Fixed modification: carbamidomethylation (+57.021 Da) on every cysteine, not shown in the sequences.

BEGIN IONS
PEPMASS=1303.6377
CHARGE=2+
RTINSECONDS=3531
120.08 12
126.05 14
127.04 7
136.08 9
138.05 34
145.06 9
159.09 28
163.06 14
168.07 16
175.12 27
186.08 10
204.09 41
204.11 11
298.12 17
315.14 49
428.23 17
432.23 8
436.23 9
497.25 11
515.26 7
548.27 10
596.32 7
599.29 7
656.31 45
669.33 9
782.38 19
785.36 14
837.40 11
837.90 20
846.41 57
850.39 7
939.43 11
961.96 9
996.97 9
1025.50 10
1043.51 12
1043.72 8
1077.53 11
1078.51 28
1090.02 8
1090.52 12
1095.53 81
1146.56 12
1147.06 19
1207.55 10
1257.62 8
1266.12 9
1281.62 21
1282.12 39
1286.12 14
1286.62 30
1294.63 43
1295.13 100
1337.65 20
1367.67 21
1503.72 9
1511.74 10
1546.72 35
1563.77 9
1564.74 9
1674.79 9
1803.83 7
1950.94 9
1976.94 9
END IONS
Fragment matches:
ion	m/z
y1 +R	175.12
y4 +GGF	436.23
y5 +Y	599.29
y6 +G	656.31
y7 +E	785.36
y10 +GPR	1095.53
y12 +LE	1337.65
y12++	669.33
y14++ +PE	782.38
y15++ +Q	846.41
y18++ +ATE	996.97
y20++ +SV	1090.02
y21++ +L	1146.56
b2 +WQ	315.14
b3 +L	428.23
b4 +S	515.26
b9	1043.51
b13	1511.74
b17	1950.94
y10-H2O	1077.53
y10-NH3	1078.51
y11-NH3	1207.55
y14-NH3	1546.72
y15-NH3	1674.79
y15-H2O++	837.40
y15-NH3++	837.90
y16-NH3	1803.83
b2-NH3	298.12
b4-H2O	497.25
b5-H2O	596.32
b9-H2O	1025.50
precursor-H2O++	1294.63
precursor-NH3++	1295.13
imm(F)	120.08
imm(Y)	136.08
imm(W)	159.09
y20++ 13C	1090.52
y21++ 13C	1147.06
Best match: WQLSVATEQPELEGPREGYGGFR, probability 99%
PTMs: none | Error: +1.8 ppm | Bond coverage: 13 of 22 | Protein: Nucleolar RNA helicase 2 (DDX21, Q9NR30) | Residues: 703-725 | Organism: Homo sapiens

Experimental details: The biological source of the sample is Homo sapiens. Recorded for this sample: strain: HEK293; material: cells; extract: total proteome; method: SILAC labelling; fraction: 01. The proteins were cleaved with trypsin. Which fragmentation method? HCD.